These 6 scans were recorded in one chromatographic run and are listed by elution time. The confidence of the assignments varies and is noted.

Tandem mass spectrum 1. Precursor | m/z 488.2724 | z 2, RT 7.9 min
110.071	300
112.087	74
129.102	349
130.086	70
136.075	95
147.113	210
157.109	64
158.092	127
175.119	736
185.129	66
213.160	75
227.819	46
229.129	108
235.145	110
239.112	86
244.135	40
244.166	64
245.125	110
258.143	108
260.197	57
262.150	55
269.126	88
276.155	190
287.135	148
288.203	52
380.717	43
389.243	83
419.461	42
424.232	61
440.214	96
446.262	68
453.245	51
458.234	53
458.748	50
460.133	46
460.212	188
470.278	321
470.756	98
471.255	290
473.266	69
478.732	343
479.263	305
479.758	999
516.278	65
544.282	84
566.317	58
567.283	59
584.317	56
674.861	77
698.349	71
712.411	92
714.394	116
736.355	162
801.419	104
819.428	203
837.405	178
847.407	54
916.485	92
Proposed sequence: no reliable match
Observed mass: 974.530 Da

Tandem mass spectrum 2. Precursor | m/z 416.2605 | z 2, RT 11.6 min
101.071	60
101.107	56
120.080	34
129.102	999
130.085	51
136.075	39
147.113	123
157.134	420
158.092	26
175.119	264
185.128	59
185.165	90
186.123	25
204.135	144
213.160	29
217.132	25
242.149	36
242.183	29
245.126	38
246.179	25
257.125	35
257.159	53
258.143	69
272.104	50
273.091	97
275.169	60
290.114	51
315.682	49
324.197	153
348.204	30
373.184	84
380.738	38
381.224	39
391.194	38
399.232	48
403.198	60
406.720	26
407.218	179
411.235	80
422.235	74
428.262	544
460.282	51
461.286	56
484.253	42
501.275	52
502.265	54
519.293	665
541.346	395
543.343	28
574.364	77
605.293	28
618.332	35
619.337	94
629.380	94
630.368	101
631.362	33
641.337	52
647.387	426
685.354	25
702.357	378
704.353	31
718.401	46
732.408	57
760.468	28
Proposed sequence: AIKPFQK
Probability correct: 0.98
Precursor mass error: +6.0 ppm; Observed mass: 830.506 Da
Assignments: 129.10 (y1-H2O+), 519.29 (y4+), 647.39 (y5+), 157.13 (a2+), 324.20 (y5++), 147.11 (y1+), 373.18 (PFQ internal), 422.24 (y3+), 258.14 (y2-NH3+), 101.07 (immonium Q), 275.17 (y2+), 185.13 (b2+), 101.11 (immonium K), 502.27 (y4-NH3+), 257.16 (y2-H2O+), 130.09 (y1-NH3+), 315.68 (y5-NH3++), 380.74 (y6++), 120.08 (immonium F), 760.47 (y6+)

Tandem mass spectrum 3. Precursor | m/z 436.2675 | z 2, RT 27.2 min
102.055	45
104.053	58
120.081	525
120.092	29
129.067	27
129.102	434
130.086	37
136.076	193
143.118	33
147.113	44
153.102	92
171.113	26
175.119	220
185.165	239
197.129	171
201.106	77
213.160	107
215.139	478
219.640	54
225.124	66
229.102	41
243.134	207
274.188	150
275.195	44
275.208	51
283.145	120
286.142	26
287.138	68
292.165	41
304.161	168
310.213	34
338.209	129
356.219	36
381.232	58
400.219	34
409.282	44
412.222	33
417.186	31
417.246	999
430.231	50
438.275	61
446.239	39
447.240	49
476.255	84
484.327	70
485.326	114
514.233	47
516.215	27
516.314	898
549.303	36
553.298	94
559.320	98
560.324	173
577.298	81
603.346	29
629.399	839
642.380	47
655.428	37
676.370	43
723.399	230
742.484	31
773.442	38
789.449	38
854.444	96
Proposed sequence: ELLVIER
Probability correct: 0.98
Precursor mass error: +3.4 ppm; Observed mass: 870.520 Da
Assignments: 417.25 (y3+), 516.31 (y4+), 629.40 (y5+), 215.14 (a2+), 185.17 (LV-CO internal), 175.12 (y1+), 243.13 (b2+), 304.16 (y2+), 338.21 (b3-H2O+), 213.16 (LV internal), 287.14 (y2-NH3+), 225.12 (b2-H2O+), 102.06 (a1+), 356.22 (b3+), 400.22 (y3-NH3+), 742.48 (y6+)

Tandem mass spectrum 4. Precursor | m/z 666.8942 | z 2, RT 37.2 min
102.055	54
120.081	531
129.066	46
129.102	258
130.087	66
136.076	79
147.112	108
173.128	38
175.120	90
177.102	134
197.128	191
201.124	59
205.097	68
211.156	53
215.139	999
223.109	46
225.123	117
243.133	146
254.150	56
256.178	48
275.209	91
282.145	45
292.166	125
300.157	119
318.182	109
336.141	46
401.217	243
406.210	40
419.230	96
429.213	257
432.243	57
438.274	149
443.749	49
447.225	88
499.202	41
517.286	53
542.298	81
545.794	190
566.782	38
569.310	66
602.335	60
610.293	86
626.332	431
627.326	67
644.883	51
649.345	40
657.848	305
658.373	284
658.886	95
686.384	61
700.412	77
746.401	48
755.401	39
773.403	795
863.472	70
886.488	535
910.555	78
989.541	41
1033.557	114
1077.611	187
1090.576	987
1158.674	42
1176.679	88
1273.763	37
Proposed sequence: unknown
Observed mass: 1331.774 Da
Several fragments fit a peptide of similar m/z: EIGFLFGMYKK, charge 2, m/z 666.86; its peaks: 147.11 (y1+), 243.13 (b2+), 275.21 (y2+), 300.16 (b3+), 438.27 (y3+), 447.23 (b4+), 569.31 (y4+), 626.33 (y5+), 773.40 (y6+), 886.49 (y7+), 1033.56 (y8+), 1090.58 (y9+)

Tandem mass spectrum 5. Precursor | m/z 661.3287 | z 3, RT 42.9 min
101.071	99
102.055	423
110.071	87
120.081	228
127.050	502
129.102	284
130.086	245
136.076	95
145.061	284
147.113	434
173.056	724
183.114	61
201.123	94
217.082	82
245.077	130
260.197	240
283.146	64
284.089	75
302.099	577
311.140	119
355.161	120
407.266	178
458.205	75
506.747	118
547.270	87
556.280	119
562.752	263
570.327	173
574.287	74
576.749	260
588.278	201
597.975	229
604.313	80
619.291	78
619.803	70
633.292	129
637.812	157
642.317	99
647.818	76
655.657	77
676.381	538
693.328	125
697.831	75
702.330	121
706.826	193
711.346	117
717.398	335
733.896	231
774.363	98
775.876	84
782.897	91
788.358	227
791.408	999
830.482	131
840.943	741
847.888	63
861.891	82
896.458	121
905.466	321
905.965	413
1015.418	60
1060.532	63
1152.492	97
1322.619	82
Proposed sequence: unidentified
Observed mass: 1980.964 Da

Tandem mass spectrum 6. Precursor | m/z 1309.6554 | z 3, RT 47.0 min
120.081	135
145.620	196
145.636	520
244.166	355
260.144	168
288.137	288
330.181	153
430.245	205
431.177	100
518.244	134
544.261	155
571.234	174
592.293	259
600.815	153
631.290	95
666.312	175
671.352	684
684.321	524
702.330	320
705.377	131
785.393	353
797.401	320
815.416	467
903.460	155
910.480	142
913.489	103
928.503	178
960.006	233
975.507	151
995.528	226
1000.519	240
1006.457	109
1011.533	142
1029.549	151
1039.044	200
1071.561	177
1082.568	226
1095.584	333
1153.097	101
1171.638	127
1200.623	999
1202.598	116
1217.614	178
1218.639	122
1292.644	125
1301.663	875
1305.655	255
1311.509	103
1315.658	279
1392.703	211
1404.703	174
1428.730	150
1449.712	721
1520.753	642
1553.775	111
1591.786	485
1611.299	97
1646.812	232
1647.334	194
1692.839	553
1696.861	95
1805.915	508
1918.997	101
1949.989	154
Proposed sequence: no reliable match
Observed mass: 3925.944 Da

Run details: The study's record names Cellulophaga lytica and Pseudosulfitobacter pseudonitzschiae. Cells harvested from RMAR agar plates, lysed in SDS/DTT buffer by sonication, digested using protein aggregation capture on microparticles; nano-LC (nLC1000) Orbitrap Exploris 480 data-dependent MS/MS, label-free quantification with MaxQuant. Recorded for this sample: material: cells from agar colonies; medium: RMAR agar (1.2% agar). Protease used: trypsin. Spectra were acquired by HCD fragmentation; the instrument was Orbitrap Exploris 480.